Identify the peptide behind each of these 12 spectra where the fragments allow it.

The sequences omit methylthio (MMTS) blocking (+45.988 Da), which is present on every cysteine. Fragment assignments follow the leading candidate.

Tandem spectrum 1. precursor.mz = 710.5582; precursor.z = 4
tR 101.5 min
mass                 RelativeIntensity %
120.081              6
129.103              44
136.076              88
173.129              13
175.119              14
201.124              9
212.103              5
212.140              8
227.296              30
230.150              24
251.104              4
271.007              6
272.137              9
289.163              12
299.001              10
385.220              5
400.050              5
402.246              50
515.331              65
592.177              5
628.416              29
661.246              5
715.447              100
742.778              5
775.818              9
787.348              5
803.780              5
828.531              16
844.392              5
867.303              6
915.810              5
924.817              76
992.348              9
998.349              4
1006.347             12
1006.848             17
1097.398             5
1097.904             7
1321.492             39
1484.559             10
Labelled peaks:
175.119: y1
289.163: y2
402.246: y3
515.331: y4
628.416: y5
715.447: y6
828.531: y7
299.001: b2
400.050: b3
867.303: b14^2+
924.817: b15^2+
1006.347: b16^2+
272.137: y2-NH3
385.220: y3-NH3
915.810: b15-H2O^2+
1097.398: b18-H2O^2+
271.007: a2
173.129: internal LS-CO
201.124: internal LS
212.140: internal TK-H2O
230.150: internal TK
592.177: internal PCTED
136.076: imm Y
1006.848: b16^2+ iso1
1097.904: b18-H2O^2+ iso1
Peptide call: CCTKPESERMPCTEDYLSLILNR
Estimated probability: 99%
Mods: only the fixed ones
Elemental formula: C115H191N31O38S7
Mass error: +0.9 ppm

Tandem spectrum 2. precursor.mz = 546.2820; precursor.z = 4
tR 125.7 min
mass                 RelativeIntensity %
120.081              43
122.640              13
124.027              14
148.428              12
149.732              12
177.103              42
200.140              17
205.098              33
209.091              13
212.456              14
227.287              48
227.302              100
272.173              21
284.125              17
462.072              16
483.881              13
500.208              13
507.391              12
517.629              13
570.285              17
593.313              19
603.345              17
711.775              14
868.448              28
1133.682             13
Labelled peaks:
272.173: y2
593.313: y5
868.448: y7
570.285: b5
200.140: a2
120.081: imm F
Peptide call: NLDQVVSMVLSQFQSPHPR
Estimated probability: 60%

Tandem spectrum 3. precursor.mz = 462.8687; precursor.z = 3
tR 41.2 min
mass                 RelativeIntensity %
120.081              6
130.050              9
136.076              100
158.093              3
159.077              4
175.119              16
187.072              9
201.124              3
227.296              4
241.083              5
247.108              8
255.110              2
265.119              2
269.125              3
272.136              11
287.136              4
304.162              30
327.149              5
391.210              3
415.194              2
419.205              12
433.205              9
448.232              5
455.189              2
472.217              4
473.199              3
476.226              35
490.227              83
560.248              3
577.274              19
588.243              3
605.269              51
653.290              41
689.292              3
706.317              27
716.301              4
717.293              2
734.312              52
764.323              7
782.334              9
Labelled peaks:
175.119: y1
304.162: y2
433.205: y3
490.227: y4
653.290: y5
327.149: y5^2+
782.334: y6
272.136: b2
419.205: b3
476.226: b4
605.269: b5
734.312: b6
158.093: y1-NH3
287.136: y2-NH3
415.194: y3-H2O
472.217: y4-H2O
473.199: y4-NH3
764.323: y6-H2O
255.110: b2-NH3
588.243: b5-NH3
716.301: b6-H2O
391.210: a3
448.232: a4
577.274: a5
706.317: a6
159.077: internal GE-CO
187.072: internal GE
120.081: imm F
136.076: imm Y
Peptide call: RDFGEEYGEER
Estimated probability: 99%
Mods: none
Elemental formula: C58H83N17O23
Mass error: -0.4 ppm

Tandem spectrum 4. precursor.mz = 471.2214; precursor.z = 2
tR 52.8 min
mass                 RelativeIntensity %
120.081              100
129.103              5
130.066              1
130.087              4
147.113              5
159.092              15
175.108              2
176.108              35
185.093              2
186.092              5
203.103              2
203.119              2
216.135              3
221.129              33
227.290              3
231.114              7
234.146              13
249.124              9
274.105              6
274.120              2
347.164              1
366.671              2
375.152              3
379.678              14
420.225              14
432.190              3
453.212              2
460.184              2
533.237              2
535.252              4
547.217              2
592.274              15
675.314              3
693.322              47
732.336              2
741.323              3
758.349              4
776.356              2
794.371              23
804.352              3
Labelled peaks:
147.113: y1
234.146: y2
420.225: y3
535.252: y4
592.274: y5
693.322: y6
347.164: y6^2+
794.371: y7
249.124: b2
129.103: y1-H2O
130.087: y1-NH3
216.135: y2-H2O
675.314: y6-H2O
776.356: y7-H2O
231.114: b2-H2O
221.129: a2
175.108: internal TT-CO
185.093: internal TT-H2O
203.103: internal TT
274.105: internal TGD
274.120: internal WS
375.152: internal TTGD
460.184: internal TGDW
120.081: imm F
159.092: imm W
Peptide call: FTTGDWSK
Estimated probability: 99%
Mods: none
Elemental formula: C43H60N10O14
Mass error: -0.8 ppm

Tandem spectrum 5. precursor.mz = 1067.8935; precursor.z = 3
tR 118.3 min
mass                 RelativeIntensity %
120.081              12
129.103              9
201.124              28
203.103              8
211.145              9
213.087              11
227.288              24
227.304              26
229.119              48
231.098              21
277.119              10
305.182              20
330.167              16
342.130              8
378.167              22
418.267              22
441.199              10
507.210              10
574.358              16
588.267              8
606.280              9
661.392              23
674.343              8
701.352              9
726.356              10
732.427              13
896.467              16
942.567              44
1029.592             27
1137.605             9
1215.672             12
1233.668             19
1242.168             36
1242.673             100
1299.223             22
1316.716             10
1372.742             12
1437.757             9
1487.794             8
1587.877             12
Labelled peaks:
305.182: y3
418.267: y4
574.358: y6
661.392: y7
732.427: y8
942.567: y10
1029.592: y11
1215.672: y12
1316.716: y13
1587.877: y16
1242.168: y24^2+
229.119: b2
330.167: b3
606.280: b5
129.103: y1-H2O
1233.668: y24-NH3^2+
441.199: b4-H2O
588.267: b5-H2O
701.352: b6-H2O
201.124: a2
203.103: internal TT
211.145: internal LP
213.087: internal ET-H2O
231.098: internal ET
277.119: internal EF
378.167: internal TEF
507.210: internal ETEF
726.356: internal PLYTNH
120.081: imm F
1242.673: y24^2+ iso1
Peptide call: VETEFLPLYTNHGIGLTTWSPLASGVLTGK
Estimated probability: 90%
Mods: none
Elemental formula: C148H229N35O44
Mass error: -5.3 ppm

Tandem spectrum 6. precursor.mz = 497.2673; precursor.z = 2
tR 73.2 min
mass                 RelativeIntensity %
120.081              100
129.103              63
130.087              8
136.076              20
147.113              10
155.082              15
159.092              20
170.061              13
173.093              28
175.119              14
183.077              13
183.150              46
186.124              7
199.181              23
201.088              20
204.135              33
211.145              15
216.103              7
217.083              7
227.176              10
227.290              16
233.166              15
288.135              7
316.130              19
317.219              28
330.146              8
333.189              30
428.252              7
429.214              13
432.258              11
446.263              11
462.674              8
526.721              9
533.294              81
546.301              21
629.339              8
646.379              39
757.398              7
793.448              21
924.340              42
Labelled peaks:
147.113: y1
204.135: y2
317.219: y3
446.263: y4
533.294: y5
646.379: y6
793.448: y7
201.088: b2
129.103: y1-H2O
130.087: y1-NH3
186.124: y2-H2O
428.252: y4-H2O
183.077: b2-H2O
330.146: b3-H2O
173.093: a2
217.083: internal SE
120.081: imm F
Peptide call: EAFLSELGK
Estimated probability: 99%
Mods: none
Elemental formula: C45H72N10O15
Mass error: +2.2 ppm

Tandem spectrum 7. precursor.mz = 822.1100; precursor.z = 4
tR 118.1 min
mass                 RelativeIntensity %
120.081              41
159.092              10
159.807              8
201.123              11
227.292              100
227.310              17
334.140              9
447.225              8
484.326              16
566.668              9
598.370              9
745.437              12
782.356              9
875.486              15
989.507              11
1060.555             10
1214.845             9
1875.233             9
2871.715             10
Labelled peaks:
484.326: y4
598.370: y5
745.437: y6
989.507: y8
1060.555: y9
334.140: internal FAD
447.225: internal LFAD
120.081: imm F
Peptide call: ESDETVCRPDDEELFADIDADEFNPVLR
Estimated probability: 60%

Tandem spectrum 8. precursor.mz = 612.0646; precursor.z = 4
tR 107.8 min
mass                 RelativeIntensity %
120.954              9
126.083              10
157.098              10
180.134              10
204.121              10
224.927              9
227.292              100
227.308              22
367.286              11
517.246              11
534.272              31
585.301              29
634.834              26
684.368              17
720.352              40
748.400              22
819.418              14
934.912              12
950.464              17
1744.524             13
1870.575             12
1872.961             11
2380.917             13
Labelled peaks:
534.272: y4
720.352: y5
819.418: y6
950.464: y7
585.301: b10^2+
634.834: b11^2+
684.368: b12^2+
748.400: b13^2+
517.246: y4-NH3
Peptide call: KGDDLRQDQLVVQMVWLMDR
Estimated probability: 90%
Mods: none
Elemental formula: C105H173N31O32S2
Mass error: -0.5 ppm

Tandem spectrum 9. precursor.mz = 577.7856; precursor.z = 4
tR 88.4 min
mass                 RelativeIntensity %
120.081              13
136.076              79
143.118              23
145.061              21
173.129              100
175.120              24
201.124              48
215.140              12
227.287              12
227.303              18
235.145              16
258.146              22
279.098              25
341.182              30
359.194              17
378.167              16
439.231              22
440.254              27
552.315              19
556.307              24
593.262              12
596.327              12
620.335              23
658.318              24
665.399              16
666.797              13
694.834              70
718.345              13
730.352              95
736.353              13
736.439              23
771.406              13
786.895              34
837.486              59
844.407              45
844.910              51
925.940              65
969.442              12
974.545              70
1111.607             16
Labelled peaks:
175.120: y1
439.231: y3
552.315: y4
665.399: y5
736.439: y6
837.486: y7
974.545: y8
1111.607: y9
556.307: y9^2+
620.335: y11^2+
694.834: y12^2+
730.352: y13^2+
786.895: y14^2+
844.407: y15^2+
925.940: y16^2+
145.061: b2
258.146: b3
359.194: b4
736.353: b7
341.182: b4-H2O
440.254: b5-H2O
718.345: b7-H2O
173.129: internal TV-CO
201.124: internal TV
215.140: internal LT
279.098: internal YD
378.167: internal VYD
136.076: imm Y
844.910: y15^2+ iso1
Peptide call: SGLTVYDIACGAHHTALLTYR
Estimated probability: 99%
Mods: only the fixed ones
Elemental formula: C101H158N28O30S2
Mass error: -0.3 ppm

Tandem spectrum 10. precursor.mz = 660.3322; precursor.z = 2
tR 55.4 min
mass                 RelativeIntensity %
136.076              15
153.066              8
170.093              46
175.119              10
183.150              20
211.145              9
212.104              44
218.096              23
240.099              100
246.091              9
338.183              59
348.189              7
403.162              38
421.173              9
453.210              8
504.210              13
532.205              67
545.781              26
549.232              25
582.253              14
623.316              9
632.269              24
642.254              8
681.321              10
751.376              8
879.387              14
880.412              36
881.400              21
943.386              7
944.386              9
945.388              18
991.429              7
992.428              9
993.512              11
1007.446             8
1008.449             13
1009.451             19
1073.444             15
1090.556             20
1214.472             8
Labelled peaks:
348.189: y4
623.316: y6
751.376: y7
880.412: y8
993.512: y9
1090.556: y10
545.781: y10^2+
212.104: b3-H2O
Peptide call: GATPIEQFQSGGK
Estimated probability: 99%
Mods: none
Elemental formula: C57H90N16O20
Mass error: -1.4 ppm

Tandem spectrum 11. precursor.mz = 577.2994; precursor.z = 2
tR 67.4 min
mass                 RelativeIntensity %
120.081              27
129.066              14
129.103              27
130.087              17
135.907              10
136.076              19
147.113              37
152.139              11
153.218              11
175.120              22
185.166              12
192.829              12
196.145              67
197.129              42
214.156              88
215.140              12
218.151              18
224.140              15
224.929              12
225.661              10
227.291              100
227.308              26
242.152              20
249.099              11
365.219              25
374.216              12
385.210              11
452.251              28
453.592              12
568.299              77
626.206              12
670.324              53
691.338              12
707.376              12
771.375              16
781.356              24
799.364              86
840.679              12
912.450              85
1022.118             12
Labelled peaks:
147.113: y1
218.151: y2
365.219: y3
452.251: y4
670.324: y6
799.364: y7
912.450: y8
242.152: b2
129.103: y1-H2O
130.087: y1-NH3
781.356: y7-H2O
224.140: b2-H2O
771.375: b7-H2O
214.156: a2
568.299: precursor-H2O^2+
120.081: imm F
Peptide call: QIIESMSFAK
Estimated probability: 99%
Mods: none
Elemental formula: C51H84N12O16S
Mass error: -0.6 ppm

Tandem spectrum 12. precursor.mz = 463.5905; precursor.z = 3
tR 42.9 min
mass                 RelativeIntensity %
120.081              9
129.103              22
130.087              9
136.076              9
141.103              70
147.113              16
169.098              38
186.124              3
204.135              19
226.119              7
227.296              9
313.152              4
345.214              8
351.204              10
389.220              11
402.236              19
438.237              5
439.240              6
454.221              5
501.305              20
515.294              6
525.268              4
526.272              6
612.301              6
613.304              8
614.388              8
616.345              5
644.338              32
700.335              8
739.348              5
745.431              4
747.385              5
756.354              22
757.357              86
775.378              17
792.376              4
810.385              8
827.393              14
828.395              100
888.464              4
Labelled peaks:
147.113: y1
345.214: y3
402.236: y4
501.305: y5
614.388: y6
745.431: y7
515.294: b5
644.338: b6
775.378: b7
888.464: b8
129.103: y1-H2O
130.087: y1-NH3
616.345: a6
747.385: a7
Peptide call: RVTTGEMIVGPTK
Estimated probability: 99%
Mods: none
Elemental formula: C59H105N17O19S
Mass error: +0.2 ppm

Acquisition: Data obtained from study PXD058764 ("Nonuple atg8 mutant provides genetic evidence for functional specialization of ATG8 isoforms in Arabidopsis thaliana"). The sample was obtained from Arabidopsis thaliana. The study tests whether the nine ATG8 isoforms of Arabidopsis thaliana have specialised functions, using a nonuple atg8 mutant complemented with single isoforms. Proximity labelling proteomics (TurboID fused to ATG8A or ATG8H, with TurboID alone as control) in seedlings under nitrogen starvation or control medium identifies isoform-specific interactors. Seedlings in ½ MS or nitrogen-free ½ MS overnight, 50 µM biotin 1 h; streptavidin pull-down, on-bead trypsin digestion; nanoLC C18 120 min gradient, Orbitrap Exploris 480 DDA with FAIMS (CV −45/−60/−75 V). Sample conditions: strain: Col-0; material: seedlings, 7-day-old; extract: streptavidin pull-down of biotinylated proteins, on-bead trypsin digest. Digestion was done with trypsin. How were the spectra acquired? On Orbitrap Exploris 480, using HCD.